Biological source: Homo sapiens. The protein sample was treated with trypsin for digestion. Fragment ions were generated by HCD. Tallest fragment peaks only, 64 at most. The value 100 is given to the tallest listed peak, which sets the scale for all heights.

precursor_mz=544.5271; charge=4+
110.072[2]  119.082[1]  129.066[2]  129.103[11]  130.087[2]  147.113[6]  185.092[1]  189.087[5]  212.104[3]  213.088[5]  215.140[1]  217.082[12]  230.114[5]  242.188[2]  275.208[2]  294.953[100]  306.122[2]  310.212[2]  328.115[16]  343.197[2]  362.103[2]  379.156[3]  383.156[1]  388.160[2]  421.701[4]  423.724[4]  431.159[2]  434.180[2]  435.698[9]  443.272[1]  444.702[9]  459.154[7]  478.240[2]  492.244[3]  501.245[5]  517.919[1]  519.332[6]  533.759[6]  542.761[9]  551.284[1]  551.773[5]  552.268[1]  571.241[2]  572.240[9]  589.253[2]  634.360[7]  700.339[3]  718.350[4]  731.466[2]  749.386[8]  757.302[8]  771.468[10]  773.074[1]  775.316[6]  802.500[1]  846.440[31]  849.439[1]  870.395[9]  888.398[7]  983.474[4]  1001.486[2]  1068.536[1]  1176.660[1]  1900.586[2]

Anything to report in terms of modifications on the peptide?
The answer is no.

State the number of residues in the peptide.
Number of residues: 19.

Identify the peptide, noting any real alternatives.
1. EGHQHGEILTQVPDDMLKK, confident

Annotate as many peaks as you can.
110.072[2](imm. H)  119.082[1](unassigned)  129.066[2](unassigned)  129.103[11](y1-H2O)  130.087[2](y1-NH3)  147.113[6](y1)  185.092[1](unassigned)  189.087[5](unassigned)  212.104[3](unassigned)  213.088[5](unassigned)  215.140[1](unassigned)  217.082[12](unassigned)  230.114[5](unassigned)  242.188[2](unassigned)  275.208[2](y2)  294.953[100](unassigned)  306.122[2](b3-H2O)  310.212[2](unassigned)  328.115[16](PDD internal)  343.197[2](LTQ internal)  362.103[2](DDM internal)  379.156[3](b7-H2O 2+)  383.156[1](unassigned)  388.160[2](b7 2+)  421.701[4](unassigned)  423.724[4](y7 2+)  431.159[2](unassigned)  434.180[2](b4-H2O)  435.698[9](b8-H2O 2+)  443.272[1](unassigned)  444.702[9](b8 2+)  459.154[7](PDDM internal)  478.240[2](unassigned)  492.244[3](b9-H2O 2+)  501.245[5](b9 2+)  517.919[1](unassigned)  519.332[6](y4)  533.759[6](unassigned)  542.761[9](b10-H2O 2+)  551.284[1](unassigned)  551.773[5](b10 2+)  552.268[1](unassigned)  571.241[2](b5-H2O)  572.240[9](PDDML internal)  589.253[2](b5)  634.360[7](y5)  700.339[3](PDDMLK internal)  718.350[4](unassigned)  731.466[2](unassigned)  749.386[8](y6)  757.302[8](b7-H2O)  771.468[10](unassigned)  773.074[1](unassigned)  775.316[6](b7)  802.500[1](unassigned)  846.440[31](y7)  849.439[1](unassigned)  870.395[9](b8-H2O)  888.398[7](b8)  983.474[4](b9-H2O)  1001.486[2](b9)  1068.536[1](unassigned)  1176.660[1](unassigned)  1900.586[2](unassigned)

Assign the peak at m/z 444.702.
Peak at m/z 444.702, assigned b8 2+: the first 8 residues (EGHQHGEI), charge 2+.